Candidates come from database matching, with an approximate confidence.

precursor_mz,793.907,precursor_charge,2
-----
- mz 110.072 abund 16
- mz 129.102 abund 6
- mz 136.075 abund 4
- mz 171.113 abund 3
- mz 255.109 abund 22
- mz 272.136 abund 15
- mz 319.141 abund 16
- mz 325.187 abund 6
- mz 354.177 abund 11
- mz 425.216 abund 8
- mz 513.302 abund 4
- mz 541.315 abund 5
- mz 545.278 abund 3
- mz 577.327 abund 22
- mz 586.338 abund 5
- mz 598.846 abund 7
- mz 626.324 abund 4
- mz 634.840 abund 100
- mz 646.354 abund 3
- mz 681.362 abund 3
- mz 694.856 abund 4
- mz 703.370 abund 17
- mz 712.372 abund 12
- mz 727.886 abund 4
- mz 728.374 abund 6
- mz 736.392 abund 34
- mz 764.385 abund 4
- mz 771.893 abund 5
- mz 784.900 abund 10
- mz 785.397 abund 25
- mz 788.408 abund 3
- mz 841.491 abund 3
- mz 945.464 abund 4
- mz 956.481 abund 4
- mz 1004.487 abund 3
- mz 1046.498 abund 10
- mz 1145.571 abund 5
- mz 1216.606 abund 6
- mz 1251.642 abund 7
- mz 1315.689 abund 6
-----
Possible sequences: {"DRVAVTGGIRQDHY": "high, 99%"}
Modifications: none; Monoisotopic mass: 1585.7961 Da; Backbone bonds with an ion: 10 of 13; From protein: Putative Vitamin B12 transporter BtuB (NITMOv2_1830, A0A0K2GBC1); Location: 411-424; Neutral mass: 1585.799 Da; Residues whose order the peaks leave open: G7-R10
Identified fragments: 634.840 is b12++, 736.392 is y13++, 785.397 is p-NH3++, 255.109 is b2-NH3, 577.327 is b11++, 703.370 is b13++, 319.141 is y2, 110.072 is Imm-H, 272.136 is b2, 354.177 is b3-NH3, 1046.498 is y9, 784.900 is p-H2O++, 425.216 is b4-NH3, 1251.642 is b12-NH3, 1315.689 is y12, 1216.606 is y11, 541.315 is b5, 1145.571 is y10, 626.324 is b12-NH3++, 727.886 is y13-NH3++, 945.464 is y8, 513.302 is b10++, 136.075 is Imm-Y, 694.856 is b13-NH3++, 171.113 is VA internal, 681.362 is b7-H2O

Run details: Organism: Nitrospira moscoviensis. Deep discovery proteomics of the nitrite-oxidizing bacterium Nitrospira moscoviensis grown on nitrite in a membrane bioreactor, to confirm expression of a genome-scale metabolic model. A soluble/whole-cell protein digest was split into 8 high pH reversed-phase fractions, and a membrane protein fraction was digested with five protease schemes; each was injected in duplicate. Experimental condition: strain: M-1; genome: NZ_CP011801.1; material: cells; medium: NOB mineral salts medium with nitrite; setting: membrane bioreactor, steady state; extract: membrane protein fraction (DDM solubilised). Proteins were cut into peptides with chymotrypsin. Mass spectrometer: Q Exactive.